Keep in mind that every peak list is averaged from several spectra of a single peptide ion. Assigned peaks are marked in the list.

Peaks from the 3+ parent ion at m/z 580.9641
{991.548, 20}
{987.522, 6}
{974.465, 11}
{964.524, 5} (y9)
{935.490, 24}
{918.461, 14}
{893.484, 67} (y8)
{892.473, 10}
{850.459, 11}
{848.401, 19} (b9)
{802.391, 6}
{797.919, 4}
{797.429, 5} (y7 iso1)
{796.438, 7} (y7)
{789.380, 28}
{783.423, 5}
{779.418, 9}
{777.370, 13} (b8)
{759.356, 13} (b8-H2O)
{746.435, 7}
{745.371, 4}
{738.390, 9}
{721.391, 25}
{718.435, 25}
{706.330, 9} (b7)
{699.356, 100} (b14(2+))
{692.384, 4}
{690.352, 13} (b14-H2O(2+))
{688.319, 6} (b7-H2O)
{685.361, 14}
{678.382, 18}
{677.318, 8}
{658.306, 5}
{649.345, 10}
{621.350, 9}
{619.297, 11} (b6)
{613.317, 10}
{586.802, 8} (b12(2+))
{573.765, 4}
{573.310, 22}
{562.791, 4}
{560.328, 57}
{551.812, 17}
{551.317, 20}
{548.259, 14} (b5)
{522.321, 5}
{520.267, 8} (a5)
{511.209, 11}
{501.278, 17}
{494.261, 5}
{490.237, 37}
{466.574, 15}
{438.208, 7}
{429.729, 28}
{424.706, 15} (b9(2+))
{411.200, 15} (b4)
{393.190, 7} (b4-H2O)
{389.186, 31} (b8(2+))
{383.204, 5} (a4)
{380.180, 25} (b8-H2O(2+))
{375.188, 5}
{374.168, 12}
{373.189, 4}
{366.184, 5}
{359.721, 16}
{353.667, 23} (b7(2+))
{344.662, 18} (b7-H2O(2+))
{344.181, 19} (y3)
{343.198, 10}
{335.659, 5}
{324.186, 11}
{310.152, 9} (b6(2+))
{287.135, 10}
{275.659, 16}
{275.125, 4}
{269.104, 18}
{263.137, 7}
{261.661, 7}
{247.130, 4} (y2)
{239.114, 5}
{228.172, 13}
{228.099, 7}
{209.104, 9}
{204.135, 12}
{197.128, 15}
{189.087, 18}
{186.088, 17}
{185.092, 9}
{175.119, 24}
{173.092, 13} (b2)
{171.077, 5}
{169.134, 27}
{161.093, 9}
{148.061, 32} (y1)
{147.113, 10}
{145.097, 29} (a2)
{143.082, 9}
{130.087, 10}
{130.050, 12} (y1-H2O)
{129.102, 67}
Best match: TATHHASAAPARPQPVE 0.99
Monoisotopic mass: 1739.8703 Da | Intensity explained: 37% | Taxon: Escherichia coli

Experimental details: Source organism: Escherichia coli. For these spectra the fragmentation method was HCD.